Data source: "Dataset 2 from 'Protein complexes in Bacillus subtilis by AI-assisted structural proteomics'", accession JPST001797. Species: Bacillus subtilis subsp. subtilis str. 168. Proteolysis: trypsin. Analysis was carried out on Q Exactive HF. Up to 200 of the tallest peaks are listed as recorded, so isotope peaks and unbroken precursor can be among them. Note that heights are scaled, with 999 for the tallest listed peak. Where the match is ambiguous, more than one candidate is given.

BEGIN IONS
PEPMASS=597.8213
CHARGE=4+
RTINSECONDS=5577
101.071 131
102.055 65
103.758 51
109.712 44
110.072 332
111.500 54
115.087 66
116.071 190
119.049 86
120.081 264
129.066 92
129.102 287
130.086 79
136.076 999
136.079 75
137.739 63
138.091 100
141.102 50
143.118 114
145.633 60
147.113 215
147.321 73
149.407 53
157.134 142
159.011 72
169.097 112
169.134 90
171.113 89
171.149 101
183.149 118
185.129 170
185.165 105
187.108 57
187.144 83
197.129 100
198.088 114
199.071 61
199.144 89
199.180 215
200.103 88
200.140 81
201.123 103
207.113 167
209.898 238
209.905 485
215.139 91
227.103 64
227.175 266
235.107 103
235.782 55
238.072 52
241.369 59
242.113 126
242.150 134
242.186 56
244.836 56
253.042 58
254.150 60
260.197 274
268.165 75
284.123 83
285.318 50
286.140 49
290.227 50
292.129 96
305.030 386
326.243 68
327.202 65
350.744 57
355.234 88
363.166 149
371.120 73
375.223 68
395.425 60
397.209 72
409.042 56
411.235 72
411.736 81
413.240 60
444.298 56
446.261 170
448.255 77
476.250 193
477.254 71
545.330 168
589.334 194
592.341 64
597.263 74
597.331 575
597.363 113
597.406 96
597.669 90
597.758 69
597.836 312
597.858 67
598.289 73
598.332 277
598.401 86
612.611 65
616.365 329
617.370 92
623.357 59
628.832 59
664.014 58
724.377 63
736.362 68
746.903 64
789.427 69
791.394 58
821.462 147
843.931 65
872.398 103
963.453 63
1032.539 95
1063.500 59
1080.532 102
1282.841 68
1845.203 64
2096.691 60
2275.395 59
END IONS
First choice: YAGAIIIADEIKEDAAQAVADLK
Confidence: 99%
Alternative assignments: none found
Calculated monoisotopic mass: 2387.2584 Da
Mass error: -1.0 ppm
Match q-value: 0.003
Species: Bacillus subtilis
Neutral mass: 2387.256 Da
Ion assignments: y1 at 147.11, y2 at 260.20, y3 at 375.22, y4 at 446.26, y5 at 545.33, y6 at 616.37, y16^2 at 843.93, b2 at 235.11, b3 at 292.13, b4 at 363.17, b5 at 476.25, b6 at 589.33, y1-18 at 129.10, y1-17 at 130.09, y2-18 at 242.19, a2 at 207.11, a5 at 448.26, AGA internal at 200.10, GAI internal at 242.15, VAD internal at 286.14, GAII internal at 355.23, IIAD internal at 413.24, Q immonium at 101.07, E immonium at 102.06, Y immonium at 136.08, b5 13C at 477.25, y6 13C at 617.37